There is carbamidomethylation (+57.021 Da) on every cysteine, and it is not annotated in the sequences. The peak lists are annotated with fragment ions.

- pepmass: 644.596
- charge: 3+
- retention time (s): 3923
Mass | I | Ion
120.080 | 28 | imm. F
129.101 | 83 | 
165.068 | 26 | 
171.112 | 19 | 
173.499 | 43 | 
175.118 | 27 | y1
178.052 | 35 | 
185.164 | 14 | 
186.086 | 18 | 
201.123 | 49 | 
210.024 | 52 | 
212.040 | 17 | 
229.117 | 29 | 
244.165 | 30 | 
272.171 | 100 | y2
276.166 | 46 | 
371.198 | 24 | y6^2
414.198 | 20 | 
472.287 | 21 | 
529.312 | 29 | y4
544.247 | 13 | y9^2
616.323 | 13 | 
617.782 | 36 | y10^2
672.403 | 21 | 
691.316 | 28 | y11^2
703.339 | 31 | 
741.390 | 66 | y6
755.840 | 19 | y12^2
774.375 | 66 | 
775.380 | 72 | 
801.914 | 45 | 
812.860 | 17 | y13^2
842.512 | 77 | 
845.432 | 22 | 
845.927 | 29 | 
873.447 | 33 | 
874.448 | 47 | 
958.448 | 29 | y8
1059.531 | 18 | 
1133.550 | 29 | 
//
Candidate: M[+15.9949]CNEFFEGCPDKEPR [99%]
Modifications: oxidation on M1
Calculated monoisotopic mass: 1930.7648 Da
Share of listed intensity explained: 29%
Bonds covered: 10 of 14
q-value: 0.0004
Taxon: Mus musculus
Order taken from the database: M1-C2, G8-C9, P10-D11, K12-E13

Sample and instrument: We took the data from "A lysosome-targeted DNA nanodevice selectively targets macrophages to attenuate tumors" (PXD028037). Sampled organism(s): Mus musculus. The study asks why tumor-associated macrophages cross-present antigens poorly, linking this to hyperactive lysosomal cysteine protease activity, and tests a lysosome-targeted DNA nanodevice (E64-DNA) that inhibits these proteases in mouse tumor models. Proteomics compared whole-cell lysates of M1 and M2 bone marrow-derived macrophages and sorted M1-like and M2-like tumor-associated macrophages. Protein cleavage by trypsin. Mass spectrometer Orbitrap Fusion Lumos, fragmentation HCD.